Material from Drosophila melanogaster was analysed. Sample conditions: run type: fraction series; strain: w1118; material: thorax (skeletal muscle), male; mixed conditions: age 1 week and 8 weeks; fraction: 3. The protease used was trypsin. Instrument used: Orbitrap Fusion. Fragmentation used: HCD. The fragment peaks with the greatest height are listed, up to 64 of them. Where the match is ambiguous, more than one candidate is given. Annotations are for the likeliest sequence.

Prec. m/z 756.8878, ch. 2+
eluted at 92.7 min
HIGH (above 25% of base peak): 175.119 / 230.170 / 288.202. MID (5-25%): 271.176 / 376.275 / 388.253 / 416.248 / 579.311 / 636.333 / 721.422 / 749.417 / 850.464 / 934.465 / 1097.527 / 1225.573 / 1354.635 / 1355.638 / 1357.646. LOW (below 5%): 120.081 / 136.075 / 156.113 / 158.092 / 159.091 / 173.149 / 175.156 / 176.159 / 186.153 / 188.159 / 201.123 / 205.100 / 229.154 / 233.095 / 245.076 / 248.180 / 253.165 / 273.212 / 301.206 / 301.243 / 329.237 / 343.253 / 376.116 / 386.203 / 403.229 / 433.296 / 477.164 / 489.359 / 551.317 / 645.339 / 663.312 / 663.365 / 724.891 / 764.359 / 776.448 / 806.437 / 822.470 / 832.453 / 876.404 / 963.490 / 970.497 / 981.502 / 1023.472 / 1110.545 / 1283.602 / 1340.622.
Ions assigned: 288.202: y(2)+ | 230.170: whole tag | 175.119: y(1)+ | 1225.573: b(8)+ | 416.248: b(1)+ | 636.333: b(3)+ | 749.417: b(4)+ | 850.464: b(5)+ | 1097.527: y(9)+ | 579.311: b(2)+ | 388.253: a(1)+ | 934.465: y(8)+ | 271.176: y(2)-NH3+ | 721.422: a(4)+ | 403.229: y(3)+ | 832.453: b(5)-H2O+ | 1110.545: b(7)+ | 158.092: y(1)-NH3+ | 981.502: b(6)+ | 551.317: a(2)+ | 764.359: y(6)+ | 376.116: MED internal | 245.076: ED internal | 233.095: TM internal | 477.164: TMED internal | 136.075: Y immonium | 159.091: W immonium | 386.203: y(3)-NH3+ | 205.100: TM-CO internal | 663.312: y(5)+ | 963.490: b(6)-H2O+ | 822.470: a(5)+
First choice: (tmt)-WYGLTMEDIR
Posterior probability: 99%
Alternatives: none
Modified residues: a TMT 6/10/11-plex tag on the N-terminus
Formula: C66[13C]4H106N15[15N]O19S
Bond coverage: 9 of 9
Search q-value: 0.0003
From protein: Vibrator, isoform B (vib, A0A0B4KGG5)
Position in protein: 237-246
Protein's organism: Drosophila melanogaster
Precursor neutral mass: 1511.761 Da
Residues whose order the peaks leave open: none